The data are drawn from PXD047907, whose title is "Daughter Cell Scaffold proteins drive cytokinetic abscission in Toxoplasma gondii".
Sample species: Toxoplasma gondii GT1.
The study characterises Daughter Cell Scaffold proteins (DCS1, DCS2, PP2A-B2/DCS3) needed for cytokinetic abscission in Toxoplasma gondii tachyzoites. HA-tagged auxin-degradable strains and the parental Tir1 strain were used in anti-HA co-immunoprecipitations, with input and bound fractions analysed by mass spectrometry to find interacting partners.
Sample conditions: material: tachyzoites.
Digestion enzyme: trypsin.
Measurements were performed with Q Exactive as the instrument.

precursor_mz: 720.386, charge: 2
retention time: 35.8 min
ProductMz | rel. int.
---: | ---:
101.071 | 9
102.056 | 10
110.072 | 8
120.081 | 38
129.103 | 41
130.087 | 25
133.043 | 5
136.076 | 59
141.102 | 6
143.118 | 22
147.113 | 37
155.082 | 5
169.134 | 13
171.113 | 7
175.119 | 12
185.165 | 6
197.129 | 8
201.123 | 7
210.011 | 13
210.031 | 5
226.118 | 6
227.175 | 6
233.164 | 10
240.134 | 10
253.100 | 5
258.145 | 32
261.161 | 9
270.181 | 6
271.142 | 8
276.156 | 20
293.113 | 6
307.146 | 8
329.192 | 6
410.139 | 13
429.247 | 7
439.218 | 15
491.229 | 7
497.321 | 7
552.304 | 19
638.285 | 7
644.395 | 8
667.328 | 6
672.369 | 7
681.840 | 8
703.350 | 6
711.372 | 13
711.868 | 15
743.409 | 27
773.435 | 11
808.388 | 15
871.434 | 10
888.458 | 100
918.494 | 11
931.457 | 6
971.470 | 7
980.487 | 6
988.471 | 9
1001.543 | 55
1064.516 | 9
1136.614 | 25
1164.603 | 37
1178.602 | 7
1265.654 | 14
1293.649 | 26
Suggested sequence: RLQVFEDLYEK - 0.99
Modified residues: none
Formula: C66H102N16O20
Bonds covered: 7 of 10
Source protein: threonine--tRNA ligase (TGGT1_300260, A0A125YPX4)
Neutral mass: 1438.757 Da
What each peak is: y1 = 147.113; y2 = 276.156; y3 = 439.218; y4 = 552.304; y5 = 667.328; b4 = 497.321; b5 = 644.395; b6 = 773.435; b7 = 888.458; b8 = 1001.543; b9 = 1164.603; b10 = 1293.649; y1-H2O = 129.103; y1-NH3 = 130.087; y2-H2O = 258.145; y10-H2O = 1265.654; b7-NH3 = 871.434; a9 = 1136.614; precursor-H2O 2+ = 711.372; precursor-NH3 2+ = 711.868; int. YE = 293.113; imm. Q = 101.071; imm. E = 102.056; imm. F = 120.081; imm. Y = 136.076